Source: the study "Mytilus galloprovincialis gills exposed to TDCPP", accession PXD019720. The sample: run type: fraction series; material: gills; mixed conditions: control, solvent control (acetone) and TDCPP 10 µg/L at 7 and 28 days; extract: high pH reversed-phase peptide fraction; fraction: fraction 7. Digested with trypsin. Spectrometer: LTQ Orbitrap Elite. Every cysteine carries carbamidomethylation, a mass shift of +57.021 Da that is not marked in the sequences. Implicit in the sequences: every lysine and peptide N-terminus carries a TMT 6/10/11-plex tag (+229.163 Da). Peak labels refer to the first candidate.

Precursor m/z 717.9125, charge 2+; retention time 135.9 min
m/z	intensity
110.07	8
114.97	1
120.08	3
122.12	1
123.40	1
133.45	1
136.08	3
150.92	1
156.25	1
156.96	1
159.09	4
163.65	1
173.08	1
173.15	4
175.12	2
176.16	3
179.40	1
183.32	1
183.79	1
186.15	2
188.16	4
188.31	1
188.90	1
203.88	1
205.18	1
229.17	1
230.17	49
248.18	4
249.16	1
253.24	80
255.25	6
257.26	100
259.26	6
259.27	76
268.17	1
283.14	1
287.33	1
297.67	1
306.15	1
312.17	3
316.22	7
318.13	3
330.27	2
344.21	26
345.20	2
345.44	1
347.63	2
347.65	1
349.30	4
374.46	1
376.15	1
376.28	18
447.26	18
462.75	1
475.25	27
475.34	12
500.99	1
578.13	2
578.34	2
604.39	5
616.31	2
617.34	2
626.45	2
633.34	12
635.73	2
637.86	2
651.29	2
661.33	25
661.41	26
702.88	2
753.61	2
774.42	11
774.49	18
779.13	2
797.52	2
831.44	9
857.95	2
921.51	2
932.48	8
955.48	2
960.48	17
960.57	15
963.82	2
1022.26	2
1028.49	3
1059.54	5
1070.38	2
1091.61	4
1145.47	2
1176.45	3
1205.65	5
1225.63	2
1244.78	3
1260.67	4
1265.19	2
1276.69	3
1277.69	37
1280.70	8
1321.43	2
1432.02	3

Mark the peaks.
- 376.28: y1 +K
- 475.34: y2 +V
- 604.39: y3 +E
- 661.41: y4 +G
- 774.49: y5 +L
- 960.57: y6 +W
- 1091.61: y7 +M
- 344.21: b1 +N
- 475.25: b2 +M
- 661.33: b3 +W
- 774.42: b4 +L
- 831.44: b5 +G
- 960.48: b6 +E
- 1059.54: b7 +V
- 316.22: a1
- 447.26: a2
- 633.34: a3
- 932.48: a6
- 159.09: imm W
- 230.17: whole tag

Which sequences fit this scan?
NMWLGEVK
Match confidence: high, 99%

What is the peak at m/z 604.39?
Peak m/z 604.39 -> y3: the last 3 residues (EVK), charge 1+.

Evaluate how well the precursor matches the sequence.
The computed m/z is 717.9126; the error is therefore -0.1 ppm.